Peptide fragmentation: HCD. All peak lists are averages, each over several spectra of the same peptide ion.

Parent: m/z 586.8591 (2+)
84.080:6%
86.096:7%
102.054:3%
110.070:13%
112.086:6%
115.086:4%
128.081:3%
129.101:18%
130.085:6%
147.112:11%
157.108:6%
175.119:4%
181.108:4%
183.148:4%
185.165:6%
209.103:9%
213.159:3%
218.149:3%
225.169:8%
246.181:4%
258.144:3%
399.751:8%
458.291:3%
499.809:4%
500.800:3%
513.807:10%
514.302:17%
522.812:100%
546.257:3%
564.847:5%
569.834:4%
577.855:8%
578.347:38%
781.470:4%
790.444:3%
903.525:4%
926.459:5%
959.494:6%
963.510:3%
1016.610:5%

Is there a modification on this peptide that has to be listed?
No modification to report.

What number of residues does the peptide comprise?
A total of 10 residues.

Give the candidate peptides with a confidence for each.
  RLLTGTRVEK 99%

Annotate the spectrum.
K-NH3 immonium at 84.080; L/I immonium at 86.096; E immonium at 102.054; R-NH3 immonium at 112.086; y1-H2O at 129.101; y1-NH3 at 130.085; y1 at 147.112; y2-H2O at 258.144; b7 2+ at 399.751; b9 2+ at 513.807; y4-NH3 at 514.302; parent-H2O 2+ at 577.855; parent-NH3 2+ at 578.347; b7-NH3 at 781.470; y7 at 790.444; y8 at 903.525; y9 at 1016.610

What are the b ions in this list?
b7 and b9.

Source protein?
Elongation factor P (efp, P0A6N4), residues 45 to 54.

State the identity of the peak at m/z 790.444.
m/z 790.444 is identified as y7, representing the last 7 residues (TGTRVEK), charge 1+.

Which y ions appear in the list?
y1, y7, y8 and y9.